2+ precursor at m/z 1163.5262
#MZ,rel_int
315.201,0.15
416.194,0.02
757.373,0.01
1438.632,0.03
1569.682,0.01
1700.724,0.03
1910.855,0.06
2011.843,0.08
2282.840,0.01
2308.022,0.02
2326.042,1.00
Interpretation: MGINPIMMSAGELESGNAGEPAK with a sodium ion in place of a proton (+21.982 Da); the site is not settled (about even)
Neutral mass: 2325.038 Da
Peak labels:
315.201: y3
416.194: b4
757.373: b7
1438.632: y15
1569.682: y16
1700.724: y17
1910.855: y19
2011.843: b20
2326.042: precursor

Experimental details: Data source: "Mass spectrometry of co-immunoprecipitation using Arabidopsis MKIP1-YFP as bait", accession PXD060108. The sample under study is from Arabidopsis thaliana. Experimental condition: strain: Col-0; extract: anti-YFP co-immunoprecipitate. Digestion enzyme: trypsin. Instrument used: Q Exactive. The software merged each recognised isotope cluster into one peak at charge 1.